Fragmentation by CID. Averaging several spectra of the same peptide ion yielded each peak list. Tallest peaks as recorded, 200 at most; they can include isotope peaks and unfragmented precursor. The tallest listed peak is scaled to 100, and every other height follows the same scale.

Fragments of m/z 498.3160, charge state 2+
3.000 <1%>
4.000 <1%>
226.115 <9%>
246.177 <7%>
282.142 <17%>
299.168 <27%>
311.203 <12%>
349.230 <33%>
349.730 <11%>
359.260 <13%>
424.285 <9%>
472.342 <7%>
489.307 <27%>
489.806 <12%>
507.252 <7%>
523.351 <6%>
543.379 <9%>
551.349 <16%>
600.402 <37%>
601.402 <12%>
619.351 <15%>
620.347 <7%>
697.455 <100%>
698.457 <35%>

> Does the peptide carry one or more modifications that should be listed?
No.

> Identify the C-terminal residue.
K, lysine.

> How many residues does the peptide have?
The peptide is 10 residues long.

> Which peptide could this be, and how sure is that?
1. QGIPGAIIVK, probability 99%

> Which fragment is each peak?
226.115,PGA internal
246.177,y2
282.142,b3-17
299.168,b3
349.230,y7^2
349.730,y7^2 13C
359.260,y3
472.342,y4
489.307,prec-18^2
489.806,prec-18^2 13C
507.252,b6-17
543.379,y5
551.349,PGAIIV internal
600.402,y6
601.402,y6 13C
619.351,b7-18
620.347,b7-18 13C
697.455,y7
698.457,y7 13C

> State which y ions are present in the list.
y2, y3, y4, y5, y6 and y7.

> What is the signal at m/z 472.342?
You are looking at y4 at m/z 472.342, which corresponds to the last 4 residues (IIVK), charge 1+.